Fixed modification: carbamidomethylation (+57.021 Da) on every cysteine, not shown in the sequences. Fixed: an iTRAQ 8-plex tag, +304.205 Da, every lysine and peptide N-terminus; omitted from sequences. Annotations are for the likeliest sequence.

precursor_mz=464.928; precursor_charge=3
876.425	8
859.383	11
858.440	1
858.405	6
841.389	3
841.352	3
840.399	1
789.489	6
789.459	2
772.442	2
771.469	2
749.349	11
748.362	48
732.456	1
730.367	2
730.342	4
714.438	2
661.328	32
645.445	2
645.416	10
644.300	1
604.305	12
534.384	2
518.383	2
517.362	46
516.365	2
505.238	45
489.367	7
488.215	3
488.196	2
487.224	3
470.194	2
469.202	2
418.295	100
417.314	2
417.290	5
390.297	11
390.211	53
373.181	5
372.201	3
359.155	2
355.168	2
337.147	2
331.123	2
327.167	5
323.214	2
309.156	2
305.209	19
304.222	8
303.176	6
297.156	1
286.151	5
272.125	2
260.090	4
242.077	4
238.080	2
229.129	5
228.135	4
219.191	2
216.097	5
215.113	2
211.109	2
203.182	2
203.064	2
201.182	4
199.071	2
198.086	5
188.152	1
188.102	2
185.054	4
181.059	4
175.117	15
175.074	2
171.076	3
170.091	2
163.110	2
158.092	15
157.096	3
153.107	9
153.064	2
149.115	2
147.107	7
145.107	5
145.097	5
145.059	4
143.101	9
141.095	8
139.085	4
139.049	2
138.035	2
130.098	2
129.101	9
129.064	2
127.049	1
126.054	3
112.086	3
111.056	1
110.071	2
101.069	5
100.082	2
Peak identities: b1 418.295 | y4 390.211 | y8 748.362 | b2 517.362 | y5 505.238 | y7 661.328 | y1-NH3 158.092 | y1 175.117 | y6 604.305 | y9-NH3 859.383 | a1 390.297 | b3 645.416 | internal-GV-CO 129.101 | y9 876.425 | a2 489.367 | b5 789.489 | y3 303.176 | y9-H2O 858.405 | y3-NH3 286.151 | y4-NH3 373.181 | internal-QS-H2O 198.086 | y2-NH3 229.129 | internal-QS 216.097 | internal-DSG 260.090 | internal-SG 145.059 | internal-DSG-H2O 242.077 | y8-H2O 730.342 | internal-VQ 228.135 | imm R-NH3 112.086 | y4-H2O 372.201 | y5-H2O 487.224 | y5-NH3 488.215 | internal-GV 157.096 | internal-SGVD 359.155 | internal-GVD 272.125 | internal-DSGA 331.123 | b5-NH3 772.442 | internal-GA 129.064 | internal-QS-CO 188.102 | b4-H2O 714.438 | b5-H2O 771.469 | b4 732.456 | y7-NH3 644.300 | internal-SG-H2O 127.049
Candidate peptides:
- LVQSGVDSGAR | 99%
Chemical formula: C51[13C]7H101N18[15N]O20
Intensity explained: 73%
Cleavages seen: 9 of 10
Order not shown by the fragments: G9-A10

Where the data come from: Origin (species): Arachis hypogaea. Sample conditions: run type: fraction series; material: shell; extract: high-pH reversed-phase peptide fraction; itraq channels: mixed treatment conditions. Enzymatic digestion was performed using trypsin. The instrument in this experiment was TripleTOF 5600.